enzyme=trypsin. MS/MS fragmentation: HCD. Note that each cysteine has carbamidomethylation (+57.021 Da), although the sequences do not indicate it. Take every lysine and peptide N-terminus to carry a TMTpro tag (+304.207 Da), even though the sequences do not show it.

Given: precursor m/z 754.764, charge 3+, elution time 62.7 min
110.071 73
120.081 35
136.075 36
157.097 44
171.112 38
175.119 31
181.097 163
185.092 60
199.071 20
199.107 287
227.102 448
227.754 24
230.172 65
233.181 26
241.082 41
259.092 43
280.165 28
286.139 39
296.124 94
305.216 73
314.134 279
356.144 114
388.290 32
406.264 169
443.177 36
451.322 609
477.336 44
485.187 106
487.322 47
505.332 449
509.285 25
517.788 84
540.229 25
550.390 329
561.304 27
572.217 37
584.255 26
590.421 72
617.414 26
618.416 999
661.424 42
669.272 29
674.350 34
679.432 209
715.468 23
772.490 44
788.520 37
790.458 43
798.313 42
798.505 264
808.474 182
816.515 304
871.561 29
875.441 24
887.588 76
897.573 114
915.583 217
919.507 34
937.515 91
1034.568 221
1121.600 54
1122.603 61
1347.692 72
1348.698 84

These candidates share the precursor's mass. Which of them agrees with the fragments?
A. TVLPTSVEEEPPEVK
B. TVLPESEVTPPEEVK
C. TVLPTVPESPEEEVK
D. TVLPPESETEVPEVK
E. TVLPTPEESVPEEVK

TVLPTVPESPEEEVK (C).

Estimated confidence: secure, 99%
Interpreted peaks: 157.10 is int(SP-CO), 171.11 is int(PT-CO), 181.10 is int(PT-H2O), 185.09 is int(SP), 199.11 is int(PT), 227.10 is int(PE), 241.08 is int(EE-H2O), 259.09 is int(EE), 296.12 is int(PES-H2O), 305.22 is intact tag, 314.13 is int(PES), 356.14 is int(PEE), 406.26 is b1, 443.18 is int(ESPE), 451.32 is y1, 477.34 is a2, 485.19 is int(PEEE), 487.32 is b2-H2O, 505.33 is b2, 517.79 is y6(2+), 540.23 is int(PESPE), 550.39 is y2, 561.30 is y7(2+), 584.26 is int(PEEEV), 590.42 is a3, 618.42 is b3, 661.42 is y3-H2O, 669.27 is int(PESPEE), 674.35 is y9(2+), 679.43 is y3, 715.47 is b4, 788.52 is a5, 790.46 is y4-H2O, 798.51 is b5-H2O, 808.47 is y4, 816.52 is b5, 887.59 is a6, 897.57 is b6-H2O, 915.58 is b6, 919.51 is y5-H2O, 937.52 is y5, 1034.57 is y6, 1121.60 is y7, 1122.60 is y7 isotope, 1347.69 is y9, 1348.70 is y9 isotope